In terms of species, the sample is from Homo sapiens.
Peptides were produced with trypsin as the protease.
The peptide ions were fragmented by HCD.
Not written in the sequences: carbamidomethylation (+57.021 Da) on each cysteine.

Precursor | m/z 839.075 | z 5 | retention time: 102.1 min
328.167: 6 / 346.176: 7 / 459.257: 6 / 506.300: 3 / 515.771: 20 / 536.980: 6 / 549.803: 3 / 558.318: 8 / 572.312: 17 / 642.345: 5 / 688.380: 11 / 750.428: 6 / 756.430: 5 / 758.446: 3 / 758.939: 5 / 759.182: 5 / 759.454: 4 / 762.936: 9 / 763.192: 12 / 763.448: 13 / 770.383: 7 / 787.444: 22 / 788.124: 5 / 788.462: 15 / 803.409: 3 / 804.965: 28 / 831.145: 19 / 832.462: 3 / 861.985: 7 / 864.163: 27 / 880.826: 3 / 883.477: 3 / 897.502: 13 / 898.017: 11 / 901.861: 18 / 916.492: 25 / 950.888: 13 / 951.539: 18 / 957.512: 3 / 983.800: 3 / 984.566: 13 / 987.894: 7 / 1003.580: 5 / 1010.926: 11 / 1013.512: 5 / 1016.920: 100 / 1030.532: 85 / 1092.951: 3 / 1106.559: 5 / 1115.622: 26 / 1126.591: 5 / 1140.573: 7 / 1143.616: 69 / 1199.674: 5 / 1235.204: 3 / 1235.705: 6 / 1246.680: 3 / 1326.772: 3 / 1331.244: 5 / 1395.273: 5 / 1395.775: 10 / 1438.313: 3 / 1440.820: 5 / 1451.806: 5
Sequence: FLERAAVENLPTFLVELSRVLANPGNSQVARVAAGLQIK
Confidence: 0.90
Modifications: none
Chemical formula: C188H312N54O54
Calculated mass: 4190.3328 Da
Matched intensity: 73%
Cleavages seen: 17 of 38
Protein: Importin subunit beta-1 (KPNB1, Q14974)
Position in protein: 24-62
Species: Homo sapiens
Neutral mass: 4190.339 Da
Order taken from the database: F1-A6, S18-R19, V20-L21, G25-K39
Fragment ions: PTF-H2O internal at 328.17, PTF internal at 346.18, b9^2 at 515.77, y16^3 at 536.98, b10^2 at 572.31, b6 at 688.38, y22^3 at 750.43, y15^2 at 756.43, a7 at 759.45, b7 at 787.44, y23^3 at 788.12, y16^2 at 804.97, y24^3 at 831.15, y17^2 at 861.99, y25^3 at 864.16, y18^2 at 897.50, y26^3 at 901.86, b8 at 916.49, y27^3 at 950.89, y28^3 at 984.57, y20^2 at 1003.58, b9-NH3 at 1013.51, y29^3 at 1016.92, b9 at 1030.53, a10 at 1115.62, b10-NH3 at 1126.59, b10 at 1143.62, b21^2 at 1199.67, b22^2 at 1235.20, b22^2 isotope at 1235.71